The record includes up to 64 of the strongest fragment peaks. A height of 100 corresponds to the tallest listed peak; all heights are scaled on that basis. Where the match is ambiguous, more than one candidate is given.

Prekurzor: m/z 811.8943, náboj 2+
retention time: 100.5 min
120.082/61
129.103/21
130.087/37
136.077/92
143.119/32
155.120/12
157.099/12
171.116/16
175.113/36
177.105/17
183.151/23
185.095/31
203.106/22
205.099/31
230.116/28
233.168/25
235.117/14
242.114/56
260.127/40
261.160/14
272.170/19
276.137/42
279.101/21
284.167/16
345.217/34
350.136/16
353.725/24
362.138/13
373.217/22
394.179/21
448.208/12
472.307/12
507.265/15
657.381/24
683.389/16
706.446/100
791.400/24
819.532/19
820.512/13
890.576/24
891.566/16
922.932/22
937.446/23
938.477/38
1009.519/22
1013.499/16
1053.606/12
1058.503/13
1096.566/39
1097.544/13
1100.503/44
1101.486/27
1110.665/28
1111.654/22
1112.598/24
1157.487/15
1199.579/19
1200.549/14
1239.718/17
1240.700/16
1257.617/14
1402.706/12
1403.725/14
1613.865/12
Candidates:
1. YDTFSAFGNILSC(cam)K [99%]
Mods: carbamidomethylation on C13 | Elemental formula: C73H107N17O23S | Theoretical neutral mass: 1621.7446 Da | Precursor error: +18.1 ppm | Share of listed intensity explained: 28% | Backbone bonds with an ion: 7 of 13 | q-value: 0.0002 | Stretches of unproven order: Y1-D2, T3-F4, G8-I10, S12-K14
Annotated peaks: 136.077 Imm-Y, 120.082 Imm-F, 276.137 int(AFG), 1096.566 y10, 938.477 y8, 130.087 y1-17, 791.400 y7, 1009.519 y9, 394.179 y3, 129.103 y1-18, 279.101 b2, 507.265 y4, 362.138 b3-18

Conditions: The biological material was derived from Homo sapiens. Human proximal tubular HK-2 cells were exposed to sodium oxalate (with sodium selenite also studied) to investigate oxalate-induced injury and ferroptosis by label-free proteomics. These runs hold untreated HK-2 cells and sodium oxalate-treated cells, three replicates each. Sample conditions: strain: HK-2; material: cells. Proteins were proteolysed with trypsin. Instrument: Q Exactive; fragmentation: HCD.